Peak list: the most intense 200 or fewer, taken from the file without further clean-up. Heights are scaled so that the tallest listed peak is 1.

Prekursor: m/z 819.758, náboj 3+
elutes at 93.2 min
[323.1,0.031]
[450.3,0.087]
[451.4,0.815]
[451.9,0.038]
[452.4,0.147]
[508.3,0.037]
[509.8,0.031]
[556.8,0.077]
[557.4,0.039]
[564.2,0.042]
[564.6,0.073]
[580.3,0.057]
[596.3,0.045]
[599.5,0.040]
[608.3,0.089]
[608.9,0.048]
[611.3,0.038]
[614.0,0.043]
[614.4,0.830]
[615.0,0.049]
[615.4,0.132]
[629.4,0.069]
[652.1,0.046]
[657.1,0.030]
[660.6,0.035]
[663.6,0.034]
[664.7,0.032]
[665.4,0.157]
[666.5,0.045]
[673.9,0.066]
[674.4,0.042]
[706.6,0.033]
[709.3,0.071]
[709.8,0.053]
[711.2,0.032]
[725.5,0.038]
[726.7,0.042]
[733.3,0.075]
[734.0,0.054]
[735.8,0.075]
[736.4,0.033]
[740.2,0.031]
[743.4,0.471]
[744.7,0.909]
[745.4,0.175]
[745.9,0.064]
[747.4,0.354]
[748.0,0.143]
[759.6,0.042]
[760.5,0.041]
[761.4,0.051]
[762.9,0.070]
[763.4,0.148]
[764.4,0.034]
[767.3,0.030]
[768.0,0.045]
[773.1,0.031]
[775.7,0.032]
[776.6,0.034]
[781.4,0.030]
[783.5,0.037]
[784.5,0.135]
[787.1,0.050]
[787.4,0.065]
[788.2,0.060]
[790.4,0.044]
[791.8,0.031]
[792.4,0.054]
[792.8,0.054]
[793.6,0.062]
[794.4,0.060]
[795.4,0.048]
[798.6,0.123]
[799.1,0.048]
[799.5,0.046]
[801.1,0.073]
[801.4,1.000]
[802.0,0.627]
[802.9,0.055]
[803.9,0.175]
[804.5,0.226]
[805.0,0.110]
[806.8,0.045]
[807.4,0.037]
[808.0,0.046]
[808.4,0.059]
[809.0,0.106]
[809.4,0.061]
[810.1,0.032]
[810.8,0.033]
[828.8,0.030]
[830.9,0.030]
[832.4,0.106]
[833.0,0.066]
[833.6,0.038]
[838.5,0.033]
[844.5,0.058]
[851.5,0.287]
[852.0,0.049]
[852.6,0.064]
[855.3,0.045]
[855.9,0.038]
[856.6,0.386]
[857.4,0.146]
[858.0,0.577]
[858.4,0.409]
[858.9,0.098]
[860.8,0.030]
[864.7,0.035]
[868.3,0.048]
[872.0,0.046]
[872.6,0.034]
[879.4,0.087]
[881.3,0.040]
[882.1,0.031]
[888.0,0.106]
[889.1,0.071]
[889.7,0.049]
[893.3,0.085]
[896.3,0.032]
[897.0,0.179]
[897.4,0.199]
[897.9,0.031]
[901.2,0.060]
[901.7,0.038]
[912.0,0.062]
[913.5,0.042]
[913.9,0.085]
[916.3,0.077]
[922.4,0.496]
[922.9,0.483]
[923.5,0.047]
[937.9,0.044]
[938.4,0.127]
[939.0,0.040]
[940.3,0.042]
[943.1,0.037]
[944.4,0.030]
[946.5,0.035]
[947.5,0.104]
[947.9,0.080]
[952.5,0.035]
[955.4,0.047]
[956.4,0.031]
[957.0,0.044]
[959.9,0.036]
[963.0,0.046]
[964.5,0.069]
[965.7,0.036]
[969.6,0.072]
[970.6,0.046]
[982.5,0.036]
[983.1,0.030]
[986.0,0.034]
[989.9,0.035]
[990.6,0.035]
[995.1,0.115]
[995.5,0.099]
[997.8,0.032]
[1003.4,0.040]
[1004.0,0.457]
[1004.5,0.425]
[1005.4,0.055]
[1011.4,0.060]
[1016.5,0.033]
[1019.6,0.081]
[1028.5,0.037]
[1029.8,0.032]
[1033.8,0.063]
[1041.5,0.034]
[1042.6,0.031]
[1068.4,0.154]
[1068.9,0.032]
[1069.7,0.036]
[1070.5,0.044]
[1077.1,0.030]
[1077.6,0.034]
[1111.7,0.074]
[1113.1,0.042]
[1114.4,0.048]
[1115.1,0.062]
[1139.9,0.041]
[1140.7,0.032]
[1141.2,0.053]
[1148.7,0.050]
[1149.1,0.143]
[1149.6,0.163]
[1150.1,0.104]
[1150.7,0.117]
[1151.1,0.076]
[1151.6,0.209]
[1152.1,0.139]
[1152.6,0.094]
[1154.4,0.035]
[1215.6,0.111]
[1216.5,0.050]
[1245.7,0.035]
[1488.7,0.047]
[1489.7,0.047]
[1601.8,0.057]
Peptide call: [TMTpro]-GSMC[Carbamidomethyl]NTLFSDAILEYK[TMTpro] - 0.90
Chemical formula: C96[13C]14H175N21[15N]4O33S2
Calculated mass: 2456.2577 Da
Cleavages seen: 9 of 15
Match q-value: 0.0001
Protein: Inactive ubiquitin thioesterase OTULINL (OTULINL, Q9NUU6)
Taxon: Homo sapiens
Measured neutral mass: 2456.252 Da
Fragment assignments: 451.4: y1; 614.4: y2; 743.4: y3; 856.6: y4; 969.6: y5; 580.3: b3; 955.4: b6; 1068.4: b7; 1215.6: b8; 608.3: b8^2; 1488.7: b11; 744.7: b11^2; 1601.8: b12; 801.4: b12^2; 858.0: b13^2; 922.4: b14^2; 1004.0: b15^2; 938.4: b6-NH3; 995.1: b15-H2O^2; 857.4: y4 iso1; 956.4: b6 iso1; 970.6: y5 iso1; 1216.5: b8 iso1; 1489.7: b11 iso1

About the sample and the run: The sample analysed here came from Homo sapiens. Recorded for this sample: material: cultured cells; mixed conditions: mesothelioma patient-derived cell lines 7T, 8T, 13T and healthy primary control cells. The protein sample was treated with trypsin for digestion. Mass spectrometer Orbitrap Fusion Lumos, fragmentation CID. Fragment tolerance: 0.5 m/z.